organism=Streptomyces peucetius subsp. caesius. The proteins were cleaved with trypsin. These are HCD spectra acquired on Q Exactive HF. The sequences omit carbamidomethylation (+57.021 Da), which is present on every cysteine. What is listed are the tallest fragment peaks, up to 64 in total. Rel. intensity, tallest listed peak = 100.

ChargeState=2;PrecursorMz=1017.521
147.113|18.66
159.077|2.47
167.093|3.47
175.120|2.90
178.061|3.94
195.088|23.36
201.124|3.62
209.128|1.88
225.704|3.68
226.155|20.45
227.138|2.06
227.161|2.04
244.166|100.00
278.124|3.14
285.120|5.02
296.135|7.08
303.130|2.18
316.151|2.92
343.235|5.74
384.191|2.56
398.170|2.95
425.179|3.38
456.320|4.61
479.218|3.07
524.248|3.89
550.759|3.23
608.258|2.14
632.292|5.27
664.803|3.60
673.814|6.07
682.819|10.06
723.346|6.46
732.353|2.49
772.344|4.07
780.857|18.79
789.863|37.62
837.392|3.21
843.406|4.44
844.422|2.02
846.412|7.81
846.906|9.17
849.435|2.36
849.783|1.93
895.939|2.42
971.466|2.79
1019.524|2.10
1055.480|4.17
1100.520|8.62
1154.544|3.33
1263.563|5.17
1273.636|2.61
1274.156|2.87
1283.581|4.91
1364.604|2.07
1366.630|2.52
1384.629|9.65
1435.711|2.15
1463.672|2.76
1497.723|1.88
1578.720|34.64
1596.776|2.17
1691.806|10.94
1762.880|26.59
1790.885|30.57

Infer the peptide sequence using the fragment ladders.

With a charge of 2+, the precursor at m/z 1017.521 amounts to 2033.027 Da as a neutral molecule.

y series, read from the C-terminus, starting from water plus a proton (19.018):
y1 147.113: +128.095 = K
y2 244.166: +97.053 = P
y3 343.235: +99.069 = V
y4 456.320: +113.085 = L/I
Difference between MH+ and the last y ion: 1577.71 = a stretch of undetermined residues

b ions: N-terminus first, starting mass one proton (1.007):
b2 195.088: +194.081 = maybe G + H; order not shown
b3 296.135: +101.047 = T
b4 425.179: +129.044 = E
b5 524.248: +99.069 = V
b7 843.406: +319.158 = maybe R + Y; order not shown
b? 971.466: +128.060 = maybe Q, or A + G; order not shown
b? 1100.520: +129.054 = E
b? 1263.563: +163.043 = Y
b? 1364.604: +101.041 = T
b? 1463.672: +99.068 = V

From b 1463.672, y 456.320 and the neutral mass: 115.05 = D

These steps get as far as <194.081>TEV<319.158><128.060>EYTVDLVPK, leaving the gaps open. Mass does not tell L from I, so L stands for either.

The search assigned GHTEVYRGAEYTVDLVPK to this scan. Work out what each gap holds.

GH weighs 194.080, for the gap of 194.081.
YR weighs 319.164, for the gap of 319.158.
GA weighs 128.059, for the gap of 128.060.
Its calculated mass is 2033.022 Da, and the precursor gives 2033.027.

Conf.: 0.99
Fragment annotation: y1 147.113; a2 167.093; b2 195.088; internal TV 201.124; y2-H2O 226.155; y2-NH3 227.138; y2 244.166; b3-H2O 278.124; b3 296.135; internal TVD 316.151; y3 343.235; b4 425.179; y4 456.320; internal YTVD 479.218; b5 524.248; b10 2+ 550.759; b11 2+ 632.292; b12-H2O 2+ 673.814; b12 2+ 682.819; b13-H2O 2+ 723.346; b13 2+ 732.353; b14-H2O 2+ 780.857; b14 2+ 789.863; b15-H2O 2+ 837.392; b7 843.406; b15 2+ 846.412; b15 2+ isotope 846.906; b16 2+ 895.939; b9 971.466; b10 1100.520; b11 1263.563; b12 1364.604; b13 1463.672; b14 1578.720; b15 1691.806; a16 1762.880; b16 1790.885